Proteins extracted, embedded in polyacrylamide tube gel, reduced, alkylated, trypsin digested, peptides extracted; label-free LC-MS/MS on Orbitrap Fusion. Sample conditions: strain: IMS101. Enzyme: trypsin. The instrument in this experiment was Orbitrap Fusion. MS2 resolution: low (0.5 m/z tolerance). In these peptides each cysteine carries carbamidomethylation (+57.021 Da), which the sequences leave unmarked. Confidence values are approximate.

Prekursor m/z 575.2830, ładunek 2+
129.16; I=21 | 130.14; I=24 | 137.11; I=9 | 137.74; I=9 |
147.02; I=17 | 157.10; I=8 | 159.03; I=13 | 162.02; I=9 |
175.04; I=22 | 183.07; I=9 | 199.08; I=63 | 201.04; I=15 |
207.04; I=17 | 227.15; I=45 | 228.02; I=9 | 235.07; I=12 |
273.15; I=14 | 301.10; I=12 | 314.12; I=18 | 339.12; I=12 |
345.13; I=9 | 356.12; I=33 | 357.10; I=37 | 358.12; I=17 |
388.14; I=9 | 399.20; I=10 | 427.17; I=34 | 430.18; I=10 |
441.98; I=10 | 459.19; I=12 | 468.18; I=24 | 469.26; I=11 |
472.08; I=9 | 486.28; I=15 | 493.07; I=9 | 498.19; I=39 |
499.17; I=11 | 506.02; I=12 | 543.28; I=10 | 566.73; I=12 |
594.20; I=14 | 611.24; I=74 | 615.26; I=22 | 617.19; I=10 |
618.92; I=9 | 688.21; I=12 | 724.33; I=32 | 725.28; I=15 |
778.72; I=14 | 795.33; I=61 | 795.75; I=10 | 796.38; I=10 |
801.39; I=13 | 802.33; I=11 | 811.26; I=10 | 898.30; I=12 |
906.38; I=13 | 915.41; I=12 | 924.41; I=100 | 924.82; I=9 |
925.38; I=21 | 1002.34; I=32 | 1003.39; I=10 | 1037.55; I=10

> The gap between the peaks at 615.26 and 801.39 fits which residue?
A difference of 186.13 is observed; it matches tryptophan (W), residue mass 186.08.

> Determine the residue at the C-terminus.
K = lysine.

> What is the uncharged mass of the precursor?
That works out to 1148.551 Da: (m/z − 1.00728) × 2.

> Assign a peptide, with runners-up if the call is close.
- FSNWEEPLK	very strong

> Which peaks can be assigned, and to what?
147.02 [y1], 159.03 [imm W], 207.04 [a2], 235.07 [b2], 339.12 [y3-18], 357.10 [y3], 468.18 [y4-18], 469.26 [y4-18 M+1], 486.28 [y4], 615.26 [y5], 801.39 [y6], 898.30 [y7-17], 915.41 [y7], 1002.34 [y8]

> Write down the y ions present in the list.
y1, y3, y4, y5, y6, y7 and y8.

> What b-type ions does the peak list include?
b2.

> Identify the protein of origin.
PatU (Tery_0160, Q11A20), residues 323 to 331.

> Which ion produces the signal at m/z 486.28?
m/z 486.28 is assigned as y4, that is, the last 4 residues (EPLK), charge 1+.